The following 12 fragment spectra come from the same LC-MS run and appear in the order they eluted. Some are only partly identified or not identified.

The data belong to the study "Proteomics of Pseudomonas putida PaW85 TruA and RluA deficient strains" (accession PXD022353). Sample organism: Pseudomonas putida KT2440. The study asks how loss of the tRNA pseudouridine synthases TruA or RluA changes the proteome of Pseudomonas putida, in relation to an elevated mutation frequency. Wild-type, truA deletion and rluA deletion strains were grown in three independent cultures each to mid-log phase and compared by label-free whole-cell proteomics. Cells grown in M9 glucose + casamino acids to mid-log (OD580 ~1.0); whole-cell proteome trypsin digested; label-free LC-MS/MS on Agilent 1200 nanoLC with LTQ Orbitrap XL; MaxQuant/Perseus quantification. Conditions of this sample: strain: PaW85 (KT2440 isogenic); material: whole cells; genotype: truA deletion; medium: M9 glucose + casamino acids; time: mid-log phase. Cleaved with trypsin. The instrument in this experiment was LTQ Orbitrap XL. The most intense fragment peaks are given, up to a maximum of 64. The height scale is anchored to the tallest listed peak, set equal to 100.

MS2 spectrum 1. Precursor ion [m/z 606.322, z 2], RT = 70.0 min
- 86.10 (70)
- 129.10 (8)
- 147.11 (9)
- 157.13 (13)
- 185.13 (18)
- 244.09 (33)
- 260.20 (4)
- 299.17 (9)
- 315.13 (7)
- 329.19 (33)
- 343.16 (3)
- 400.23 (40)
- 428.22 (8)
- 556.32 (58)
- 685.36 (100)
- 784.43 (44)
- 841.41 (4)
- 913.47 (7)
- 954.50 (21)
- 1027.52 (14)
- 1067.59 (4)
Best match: IANEVEGVAPGR
Match probability: 99%
PTMs: none
Formula: C51H86N16O18
Bond coverage: 7 of 11
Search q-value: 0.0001
Protein: Uncharacterized protein (PP_3150, Q88I51)
Annotation: 685.36 -> y7; 86.10 -> immonium L/I; 556.32 -> y6; 784.43 -> y8; 400.23 -> y4; 329.19 -> y3; 244.09 -> int NE; 185.13 -> b2; 1027.52 -> y10; 157.13 -> a2; 299.17 -> b3; 428.22 -> b4; 315.13 -> int ANE; 913.47 -> y9; 343.16 -> int NEV

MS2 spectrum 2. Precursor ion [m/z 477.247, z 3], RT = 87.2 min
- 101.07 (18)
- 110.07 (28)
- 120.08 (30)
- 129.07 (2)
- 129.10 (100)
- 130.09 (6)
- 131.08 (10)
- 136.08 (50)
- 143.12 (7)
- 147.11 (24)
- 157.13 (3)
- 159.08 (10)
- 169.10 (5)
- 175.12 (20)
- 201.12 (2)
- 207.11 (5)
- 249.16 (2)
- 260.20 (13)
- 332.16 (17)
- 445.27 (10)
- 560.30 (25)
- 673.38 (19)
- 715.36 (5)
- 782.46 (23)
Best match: ASQVDGAQLDGQLK
Match probability: 90%
PTMs: none
Formula: C59H100N18O23
Bond coverage: 6 of 13
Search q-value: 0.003
Protein: ATPase (PP_0919, Q88PD1)
Annotation: 129.10 -> y1-H2O; 560.30 -> y5; 147.11 -> y1; 673.38 -> y6; 101.07 -> immonium Q; 260.20 -> y2; 159.08 -> b2; 445.27 -> y4; 131.08 -> a2; 130.09 -> y1-NH3; 715.36 -> prec 2+

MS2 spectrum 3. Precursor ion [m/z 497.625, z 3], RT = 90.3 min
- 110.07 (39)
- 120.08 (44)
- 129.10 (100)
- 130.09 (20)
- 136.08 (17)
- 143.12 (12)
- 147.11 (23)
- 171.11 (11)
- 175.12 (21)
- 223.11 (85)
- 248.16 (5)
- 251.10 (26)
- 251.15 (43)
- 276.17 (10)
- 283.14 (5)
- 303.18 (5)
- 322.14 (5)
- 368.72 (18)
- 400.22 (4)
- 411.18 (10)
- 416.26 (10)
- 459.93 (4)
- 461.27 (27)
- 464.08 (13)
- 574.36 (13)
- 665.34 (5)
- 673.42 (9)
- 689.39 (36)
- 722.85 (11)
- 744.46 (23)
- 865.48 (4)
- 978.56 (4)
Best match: LGDKVIEFKNVTK
Match probability: 99%
PTMs: none
Formula: C68H115N17O20
Bond coverage: 8 of 12
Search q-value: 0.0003
Protein: Energy-dependent translational throttle protein EttA (ettA, Q88Q24)
Annotation: 129.10 -> y1-H2O; 120.08 -> immonium F; 689.39 -> y12 2+; 461.27 -> y4; 147.11 -> y1; 130.09 -> y1-NH3; 368.72 -> y6 2+; 143.12 -> a2; 171.11 -> b2; 248.16 -> y2; 865.48 -> y7; 978.56 -> y8

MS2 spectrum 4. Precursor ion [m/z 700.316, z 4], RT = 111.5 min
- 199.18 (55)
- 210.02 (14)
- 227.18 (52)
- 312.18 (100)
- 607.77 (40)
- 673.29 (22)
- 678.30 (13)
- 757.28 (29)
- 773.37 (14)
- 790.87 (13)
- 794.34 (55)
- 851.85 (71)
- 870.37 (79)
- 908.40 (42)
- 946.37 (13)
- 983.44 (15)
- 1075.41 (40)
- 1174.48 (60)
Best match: C(cam)EPTPDGIIIDGGQMGGGEVHGHGDHR
Match probability: 90%
PTMs: carbamidomethylation on C1
Formula: C114H176N38O41S2
Bond coverage: 9 of 26
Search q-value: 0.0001
Protein: 3-phosphoshikimate 1-carboxyvinyltransferase (aroA, Q88M05)
Annotation: 312.18 -> y2; 870.37 -> b8; 851.85 -> y17 2+; 794.34 -> y16 2+; 199.18 -> int II-CO; 227.18 -> int II; 908.40 -> y18 2+; 607.77 -> y12 2+; 757.28 -> b7; 673.29 -> y13 2+; 983.44 -> b9; 678.30 -> y6

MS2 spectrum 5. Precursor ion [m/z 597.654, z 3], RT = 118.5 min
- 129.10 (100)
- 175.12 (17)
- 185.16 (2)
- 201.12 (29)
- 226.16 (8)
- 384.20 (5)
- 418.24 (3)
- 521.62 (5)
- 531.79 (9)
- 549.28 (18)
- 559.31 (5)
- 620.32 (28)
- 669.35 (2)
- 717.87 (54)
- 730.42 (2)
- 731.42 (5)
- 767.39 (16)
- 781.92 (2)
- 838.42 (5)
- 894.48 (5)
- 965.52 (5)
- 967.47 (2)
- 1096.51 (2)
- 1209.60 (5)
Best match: DLKPKLEEAFAMKDR
Match probability: 99%
PTMs: none
Formula: C79H131N21O24S
Bond coverage: 13 of 14
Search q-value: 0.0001
Protein: Acetolactate synthase (ilvI, Q88DY8)
Annotation: 717.87 -> y12 2+; 201.12 -> a2; 620.32 -> y5; 549.28 -> y4; 175.12 -> y1; 767.39 -> y6; 226.16 -> int KP; 521.62 -> y13 3+; 838.42 -> y7; 1209.60 -> y10; 384.20 -> y6 2+; 559.31 -> y14 3+; 418.24 -> y3; 669.35 -> y11 2+; 781.92 -> y13 2+; 1096.51 -> y9; 967.47 -> y8

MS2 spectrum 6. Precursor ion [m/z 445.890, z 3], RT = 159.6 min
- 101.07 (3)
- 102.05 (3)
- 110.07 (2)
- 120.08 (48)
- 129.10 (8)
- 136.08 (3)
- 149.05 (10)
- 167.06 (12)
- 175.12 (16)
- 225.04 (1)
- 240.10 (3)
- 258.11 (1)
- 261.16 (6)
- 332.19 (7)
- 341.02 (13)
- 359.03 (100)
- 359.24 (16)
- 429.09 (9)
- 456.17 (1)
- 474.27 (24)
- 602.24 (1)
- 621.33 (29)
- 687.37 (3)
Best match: ESEQQIFDALR
Match probability: 99%
PTMs: none
Formula: C57H90N16O21
Bond coverage: 5 of 10
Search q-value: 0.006
Protein: Glutamate--tRNA ligase (gltX, Q88LF6)
Annotation: 120.08 -> immonium F; 621.33 -> y5; 474.27 -> y4; 175.12 -> y1; 359.24 -> y3; 261.16 -> int IF; 101.07 -> immonium Q; 240.10 -> int EQ-H2O; 102.05 -> a1; 456.17 -> b4-H2O; 258.11 -> int EQ; 602.24 -> b5

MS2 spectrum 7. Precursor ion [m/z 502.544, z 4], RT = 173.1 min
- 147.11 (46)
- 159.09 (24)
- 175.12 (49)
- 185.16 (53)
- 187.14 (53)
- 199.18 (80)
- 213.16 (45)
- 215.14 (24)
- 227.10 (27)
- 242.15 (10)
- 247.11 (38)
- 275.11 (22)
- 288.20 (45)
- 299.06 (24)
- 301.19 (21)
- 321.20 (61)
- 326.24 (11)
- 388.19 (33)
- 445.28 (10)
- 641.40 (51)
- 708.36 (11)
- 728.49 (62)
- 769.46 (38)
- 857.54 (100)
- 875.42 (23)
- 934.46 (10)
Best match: VLLVANGEEVTIGAPVVAGAK
Match probability: 90%
PTMs: none
Formula: C90H155N23O28
Bond coverage: 6 of 20
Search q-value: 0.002
Protein: Large ribosomal subunit protein bL21 (rplU, Q88Q10)
Annotation: 321.20 -> y7 2+; 185.16 -> a2; 641.40 -> y7; 147.11 -> y1; 213.16 -> b2; 769.46 -> y9; 326.24 -> b3; 445.28 -> y5; 242.15 -> int IGA

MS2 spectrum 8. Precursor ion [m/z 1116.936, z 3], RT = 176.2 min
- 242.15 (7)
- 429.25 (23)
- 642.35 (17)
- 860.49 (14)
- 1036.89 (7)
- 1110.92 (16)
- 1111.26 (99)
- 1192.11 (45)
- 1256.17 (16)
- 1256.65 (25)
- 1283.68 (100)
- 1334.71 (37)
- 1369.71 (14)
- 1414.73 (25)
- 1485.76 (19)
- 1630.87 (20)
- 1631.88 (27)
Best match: QLIQQAGVKPGTEITLWAMPVQRPYNPNAK
Match probability: 65%
Runners-up: QLLQQAGVKPGTEITLWAMPVQRPYNPNAK [20%]
The I/L forms fit the peaks equally well.
Annotation, taking the likeliest candidate: 1283.68 -> y11; 1111.26 -> prec-NH3 3+; 1192.11 -> y21 2+; 1414.73 -> y12; 429.25 -> y4; 1485.76 -> y13; 642.35 -> y11 2+; 1110.92 -> prec-H2O 3+; 242.15 -> b2

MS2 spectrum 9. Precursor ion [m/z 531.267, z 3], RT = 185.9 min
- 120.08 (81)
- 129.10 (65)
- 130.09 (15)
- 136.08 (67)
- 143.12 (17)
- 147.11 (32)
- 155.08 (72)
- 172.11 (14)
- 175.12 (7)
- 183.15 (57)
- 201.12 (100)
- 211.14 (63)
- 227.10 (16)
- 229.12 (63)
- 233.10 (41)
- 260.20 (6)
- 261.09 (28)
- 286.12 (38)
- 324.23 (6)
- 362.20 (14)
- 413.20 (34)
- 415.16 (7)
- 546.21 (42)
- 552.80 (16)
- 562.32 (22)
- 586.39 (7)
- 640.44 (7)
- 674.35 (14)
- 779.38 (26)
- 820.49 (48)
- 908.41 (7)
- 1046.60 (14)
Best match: MEPGMPESFNVLIK
Match probability: 99%
PTMs: none
Formula: C71H114N16O21S2
Bond coverage: 7 of 13
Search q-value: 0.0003
Protein: DNA-directed RNA polymerase subunit beta (rpoB, Q88QP2)
Annotation: 120.08 -> immonium F; 129.10 -> y1-H2O; 820.49 -> y7; 546.21 -> b5; 233.10 -> a2; 286.12 -> int PGM; 147.11 -> y1; 261.09 -> b2; 130.09 -> y1-NH3; 1046.60 -> y9; 586.39 -> y5; 415.16 -> b4; 260.20 -> y2

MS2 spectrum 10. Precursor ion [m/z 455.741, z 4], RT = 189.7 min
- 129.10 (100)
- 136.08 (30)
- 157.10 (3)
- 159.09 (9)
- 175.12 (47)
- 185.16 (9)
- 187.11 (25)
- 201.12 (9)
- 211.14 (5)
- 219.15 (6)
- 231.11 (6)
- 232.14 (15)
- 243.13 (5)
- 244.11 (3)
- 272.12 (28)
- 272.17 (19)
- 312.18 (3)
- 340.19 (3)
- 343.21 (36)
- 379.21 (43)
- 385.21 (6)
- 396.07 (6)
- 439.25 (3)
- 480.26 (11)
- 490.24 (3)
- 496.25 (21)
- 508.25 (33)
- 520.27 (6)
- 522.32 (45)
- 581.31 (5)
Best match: VGDVIEEKIESIEFGR
Match probability: 90%
PTMs: none
Formula: C80H130N20O28
Bond coverage: 6 of 15
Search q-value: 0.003
Protein: Transcription termination/antitermination protein NusA (nusA, Q88DV6)
Annotation: 129.10 -> a2; 175.12 -> y1; 379.21 -> y3; 508.25 -> y4; 272.12 -> b3; 232.14 -> y2; 201.12 -> int SI; 385.21 -> int GDVI; 243.13 -> int IE; 490.24 -> y4-H2O; 157.10 -> b2

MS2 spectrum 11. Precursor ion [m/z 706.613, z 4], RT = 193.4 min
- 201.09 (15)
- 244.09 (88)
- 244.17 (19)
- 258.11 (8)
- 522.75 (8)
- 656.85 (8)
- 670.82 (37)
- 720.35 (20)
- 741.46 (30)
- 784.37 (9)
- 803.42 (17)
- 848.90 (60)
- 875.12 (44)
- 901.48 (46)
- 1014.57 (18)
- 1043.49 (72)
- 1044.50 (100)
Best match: AESEHYRPVAEAVQELLDEGRLSPK
Match probability: 90%
PTMs: none
Formula: C122H195N35O42
Bond coverage: 7 of 24
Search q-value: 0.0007
Protein: RNA polymerase-associated protein RapA (rapA, Q88NR0)
Annotation: 848.90 -> b15 2+; 901.48 -> y8; 875.12 -> y23 3+; 670.82 -> b12 2+; 720.35 -> b13 2+; 244.17 -> y2; 1014.57 -> y9; 201.09 -> b2; 258.11 -> int QE

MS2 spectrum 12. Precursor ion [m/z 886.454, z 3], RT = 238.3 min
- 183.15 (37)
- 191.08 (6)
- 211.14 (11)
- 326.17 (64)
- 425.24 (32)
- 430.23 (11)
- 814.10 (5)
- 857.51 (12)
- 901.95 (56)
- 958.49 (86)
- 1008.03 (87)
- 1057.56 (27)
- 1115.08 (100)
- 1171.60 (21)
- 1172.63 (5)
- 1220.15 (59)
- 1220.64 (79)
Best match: SMPIDVVLSNSFGFGGTNGSLVFRR
Match probability: 90%
PTMs: none
Formula: C118H185N33O35S
Bond coverage: 7 of 24
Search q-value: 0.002
Protein: 3-oxoacyl-[acyl-carrier-protein] synthase 2 (fabF, Q88LL4)
Annotation: 1115.08 -> y21 2+; 1008.03 -> y19 2+; 958.49 -> y18 2+; 326.17 -> int PID; 1220.15 -> y23 2+; 901.95 -> y17 2+; 183.15 -> int PI-CO; 425.24 -> int PIDV; 1057.56 -> y20 2+; 1171.60 -> y22 2+; 211.14 -> int PI; 191.08 -> a2